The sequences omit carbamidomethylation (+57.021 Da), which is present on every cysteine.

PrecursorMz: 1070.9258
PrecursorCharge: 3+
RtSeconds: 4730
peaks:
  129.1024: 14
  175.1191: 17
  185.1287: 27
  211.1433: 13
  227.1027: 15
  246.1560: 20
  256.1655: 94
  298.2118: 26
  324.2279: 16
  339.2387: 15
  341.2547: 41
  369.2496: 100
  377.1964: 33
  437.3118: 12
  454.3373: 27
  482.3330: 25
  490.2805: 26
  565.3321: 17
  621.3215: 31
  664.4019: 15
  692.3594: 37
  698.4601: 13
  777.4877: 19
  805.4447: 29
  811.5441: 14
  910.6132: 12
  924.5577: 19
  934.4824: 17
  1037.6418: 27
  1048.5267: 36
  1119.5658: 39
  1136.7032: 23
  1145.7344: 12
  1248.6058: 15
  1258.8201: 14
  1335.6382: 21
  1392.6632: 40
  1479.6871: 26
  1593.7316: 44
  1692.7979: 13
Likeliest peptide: LAALLPEPLKVIFLVNSGSEANELAMLMAR 0.99
Modified residues: none
Elemental formula: C145H244N36O41S2
Explained intensity: 87%
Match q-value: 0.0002
Species: Homo sapiens
Order not shown by the fragments: L1-A2, P6-V11, F13-L14
Labelled peaks:
369.2496  b4
256.1655  b3
1593.7316  y15
341.2547  a4
1392.6632  y13
1119.5658  y10
692.3594  y6
1048.5267  y9
377.1964  y3
621.3215  y5
805.4447  y7
454.3373  a5
185.1287  b2
490.2805  y4
1479.6871  y14
298.2118  internal-ALL
482.3330  b5
1335.6382  y12
246.1560  y2
934.4824  y8
565.3321  internal-PEPLK
175.1191  y1
324.2279  internal-LLP
339.2387  internal-PLK
1248.6058  y11
227.1027  internal-PE
664.4019  internal-PEPLKV
1258.8201  b12
698.4601  internal-PLKVIF
211.1433  internal-LP
1692.7979  y16
1145.7344  b11

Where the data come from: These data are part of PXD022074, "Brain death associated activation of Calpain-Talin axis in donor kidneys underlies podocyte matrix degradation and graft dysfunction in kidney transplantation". This sample is of Homo sapiens origin. Digest: trypsin. The spectra were recorded on Q Exactive HF.